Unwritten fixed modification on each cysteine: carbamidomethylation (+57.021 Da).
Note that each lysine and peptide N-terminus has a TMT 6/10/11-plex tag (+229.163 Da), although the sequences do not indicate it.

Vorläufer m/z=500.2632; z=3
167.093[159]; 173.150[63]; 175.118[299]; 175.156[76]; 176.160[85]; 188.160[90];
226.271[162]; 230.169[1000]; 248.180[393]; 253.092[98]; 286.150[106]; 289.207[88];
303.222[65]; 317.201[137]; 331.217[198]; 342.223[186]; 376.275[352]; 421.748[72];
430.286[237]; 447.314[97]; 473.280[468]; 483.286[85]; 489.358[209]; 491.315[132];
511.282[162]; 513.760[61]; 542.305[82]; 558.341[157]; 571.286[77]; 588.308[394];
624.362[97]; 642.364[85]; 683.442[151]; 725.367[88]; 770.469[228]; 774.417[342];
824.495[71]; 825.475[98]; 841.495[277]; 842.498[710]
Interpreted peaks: y1 (175.118), y4 (473.280), y5 (588.308), y6 (725.367), b1 (331.217), b2 (430.286), b3 (558.341), b5 (774.417), b7 2+ (513.760), y2-NH3 (286.150), y5-NH3 (571.286), b4-NH3 (642.364), a1 (303.222), cleaved tag (230.169)
Leading candidate: TVQTDHN[+0.9840]AVQR
Confidence: 99%
PTMs: deamidation on N7 | Theoretical neutral mass: 1497.7739 Da | Error: -4.1 ppm | Explained intensity: 45% | Bond coverage: 7 of 10 | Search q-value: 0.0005 | Source protein: AP-1 complex subunit gamma-1 (AP1G1, O43747) | Location: 335-345 | Species: Homo sapiens | Observed mass: 1497.768 Da | Stretches of unproven order: T4-D5, A8-Q10

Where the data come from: Sample origin: Homo sapiens. Experimental condition: strain: SaOS-2; material: osteosarcoma cells; tmt mix: MST4 overexpression and empty vector control, three replicates each. enzyme=trypsin. MS/MS on Orbitrap Fusion, fragmentation by HCD.